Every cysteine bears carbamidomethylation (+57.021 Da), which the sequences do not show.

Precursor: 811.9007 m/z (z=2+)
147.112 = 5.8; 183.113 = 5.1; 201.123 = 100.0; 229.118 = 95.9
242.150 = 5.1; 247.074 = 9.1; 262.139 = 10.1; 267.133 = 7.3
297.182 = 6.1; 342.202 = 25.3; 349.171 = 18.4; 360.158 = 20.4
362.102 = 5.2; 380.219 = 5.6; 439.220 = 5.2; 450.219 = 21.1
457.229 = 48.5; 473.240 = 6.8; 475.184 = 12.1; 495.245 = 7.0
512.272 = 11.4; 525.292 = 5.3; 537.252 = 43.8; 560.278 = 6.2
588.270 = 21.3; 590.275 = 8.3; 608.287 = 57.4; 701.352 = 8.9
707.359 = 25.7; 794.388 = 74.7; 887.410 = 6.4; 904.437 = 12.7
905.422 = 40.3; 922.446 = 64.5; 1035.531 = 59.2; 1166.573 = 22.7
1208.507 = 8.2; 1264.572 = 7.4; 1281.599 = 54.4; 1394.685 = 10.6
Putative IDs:
* DLLDMLQSVASTSDK 99%
PTMs: none; Formula: C67H115N17O27S; Monoisotopic mass: 1621.7869 Da; Share of listed intensity explained: 92%; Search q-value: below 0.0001; Taxon: Bdellovibrio bacteriovorus; Measured neutral mass: 1621.787 Da; Order taken from the database: D1-L2
Fragment annotation: 201.123 (a2) | 229.118 (b2) | 794.388 (y8) | 922.446 (y9) | 1035.531 (y10) | 608.287 (y6) | 1281.599 (y12) | 457.229 (b4) | 537.252 (y5) | 905.422 (y9-NH3) | 707.359 (y7) | 342.202 (b3) | 1166.573 (y11) | 588.270 (b5) | 450.219 (y4) | 360.158 (int LDM) | 349.171 (y3) | 904.437 (y9-H2O) | 1394.685 (y13) | 262.139 (y2) | 247.074 (int DM) | 701.352 (b6) | 590.275 (y6-H2O) | 1264.572 (y12-NH3) | 473.240 (int LLDM) | 560.278 (a5) | 147.112 (y1) | 439.220 (b4-H2O) | 242.150 (int LQ)

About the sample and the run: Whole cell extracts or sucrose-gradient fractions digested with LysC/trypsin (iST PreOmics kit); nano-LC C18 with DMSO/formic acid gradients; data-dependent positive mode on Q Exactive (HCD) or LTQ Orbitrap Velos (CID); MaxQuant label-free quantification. Recorded for this sample: organism: Bdellovibrio bacteriovorus; material: cells; extract: whole cell extract; method: Q Exactive, HCD, 120 min gradient. The enzyme used for digestion was trypsin. Frag. method: HCD.